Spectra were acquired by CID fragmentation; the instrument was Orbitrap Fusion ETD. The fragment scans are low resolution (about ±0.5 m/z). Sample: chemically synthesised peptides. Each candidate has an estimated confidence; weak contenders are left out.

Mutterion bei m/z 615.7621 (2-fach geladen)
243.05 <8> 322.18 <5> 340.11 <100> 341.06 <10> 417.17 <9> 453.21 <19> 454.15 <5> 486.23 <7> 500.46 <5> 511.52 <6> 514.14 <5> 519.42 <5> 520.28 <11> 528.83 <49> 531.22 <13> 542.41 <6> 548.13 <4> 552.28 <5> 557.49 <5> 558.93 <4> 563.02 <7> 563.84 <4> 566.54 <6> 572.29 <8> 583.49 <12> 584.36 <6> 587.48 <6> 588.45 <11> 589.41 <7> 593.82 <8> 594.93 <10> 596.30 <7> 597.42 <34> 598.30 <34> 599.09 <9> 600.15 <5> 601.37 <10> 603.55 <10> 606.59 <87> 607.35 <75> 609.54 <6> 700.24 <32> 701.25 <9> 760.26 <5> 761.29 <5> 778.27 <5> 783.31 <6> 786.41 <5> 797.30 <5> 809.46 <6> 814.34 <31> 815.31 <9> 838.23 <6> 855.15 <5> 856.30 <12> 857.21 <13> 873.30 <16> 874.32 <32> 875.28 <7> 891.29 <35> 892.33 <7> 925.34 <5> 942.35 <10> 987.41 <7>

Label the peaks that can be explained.
243.05 is y2 +SH; 340.11 is y3 +P; 453.21 is y4 +L; 700.24 is y6 +SC(+57.02); 814.34 is y7 +N; 942.35 is y8 +Q; 528.83 is y9^2 +N; 572.29 is y10^2 +S; 417.17 is b4; 531.22 is b5 +N; 778.27 is b7 +SC(+57.02); 891.29 is b8 +L; 322.18 is y3-18; 797.30 is y7-17; 925.34 is y8-17; 514.14 is b5-17; 760.26 is b7-18; 761.29 is b7-17; 873.30 is b8-18; 874.32 is b8-17; 606.59 is prec-18^2; 454.15 is y4 M+1; 701.25 is y6 M+1; 815.31 is y7 M+1; 875.28 is b8-17 M+1; 892.33 is b8 M+1

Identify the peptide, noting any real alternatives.
SSNQNSC(+57.02)LPSH (high)

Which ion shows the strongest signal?
The signal at m/z 340.11 is annotated y3: the last 3 residues (PSH), charge 1+.

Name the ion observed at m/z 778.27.
m/z 778.27 is labelled b7, which refers to the first 7 residues (SSNQNSC), charge 1+.

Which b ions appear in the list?
b4, b5, b7 and b8.

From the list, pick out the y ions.
y2, y3, y4, y6, y7, y8, y9 and y10.